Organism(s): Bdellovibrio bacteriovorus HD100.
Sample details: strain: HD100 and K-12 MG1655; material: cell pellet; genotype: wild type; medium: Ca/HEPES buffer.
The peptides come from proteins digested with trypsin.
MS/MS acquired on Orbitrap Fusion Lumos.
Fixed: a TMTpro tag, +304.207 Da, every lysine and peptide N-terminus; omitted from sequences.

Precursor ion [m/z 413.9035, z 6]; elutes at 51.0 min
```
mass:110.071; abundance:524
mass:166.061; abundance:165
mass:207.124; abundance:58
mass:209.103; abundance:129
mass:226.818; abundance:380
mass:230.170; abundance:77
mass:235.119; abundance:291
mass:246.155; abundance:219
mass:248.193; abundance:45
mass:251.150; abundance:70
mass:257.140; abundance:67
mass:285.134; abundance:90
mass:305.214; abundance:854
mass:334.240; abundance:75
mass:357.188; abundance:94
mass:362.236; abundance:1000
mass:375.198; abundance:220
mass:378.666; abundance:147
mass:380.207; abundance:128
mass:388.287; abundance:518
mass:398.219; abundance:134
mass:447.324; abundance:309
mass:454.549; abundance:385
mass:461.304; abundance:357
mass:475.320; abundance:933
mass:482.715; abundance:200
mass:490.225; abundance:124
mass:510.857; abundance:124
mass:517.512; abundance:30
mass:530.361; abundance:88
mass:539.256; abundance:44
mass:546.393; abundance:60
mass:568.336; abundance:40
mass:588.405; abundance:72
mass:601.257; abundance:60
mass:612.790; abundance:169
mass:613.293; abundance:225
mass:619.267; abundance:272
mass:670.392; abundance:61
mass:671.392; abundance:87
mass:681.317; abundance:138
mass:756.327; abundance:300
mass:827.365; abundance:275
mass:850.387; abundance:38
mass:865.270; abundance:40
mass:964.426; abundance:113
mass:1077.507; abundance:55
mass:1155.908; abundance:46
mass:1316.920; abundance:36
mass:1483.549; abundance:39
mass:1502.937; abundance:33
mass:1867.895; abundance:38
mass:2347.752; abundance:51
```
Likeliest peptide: GIIKPHFLHAHEDEAR - 99%
Modified residues: only the fixed ones; Theoretical neutral mass: 2477.3789 Da; Precursor mass error: -0.6 ppm; Share of listed intensity explained: 78%; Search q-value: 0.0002
Peak labels:
m/z 246.155: y2+
m/z 375.198: y3+
m/z 490.225: y4+
m/z 619.267: y5+
m/z 756.327: y6+
m/z 378.666: y6++
m/z 827.365: y7+
m/z 964.426: y8+
m/z 482.715: y8++
m/z 1077.507: y9+
m/z 539.256: y9++
m/z 612.790: y10++
m/z 681.317: y11++
m/z 454.549: y11+++
m/z 362.236: b1+
m/z 475.320: b2+
m/z 588.405: b3+
m/z 510.857: b4++
m/z 357.188: y3-H2O+
m/z 601.257: y5-H2O+
m/z 334.240: a1+
m/z 447.324: a2+
m/z 207.124: int(PH-CO)
m/z 209.103: int(HA)
m/z 235.119: int(PH)
m/z 251.150: int(LH)
m/z 257.140: int(HF-CO)
m/z 285.134: int(HF)
m/z 398.219: int(HFL)
m/z 530.361: int(KP)
m/z 546.393: int(IK)
m/z 110.071: immonium H
m/z 305.214: intact tag
m/z 613.293: y10++ M+1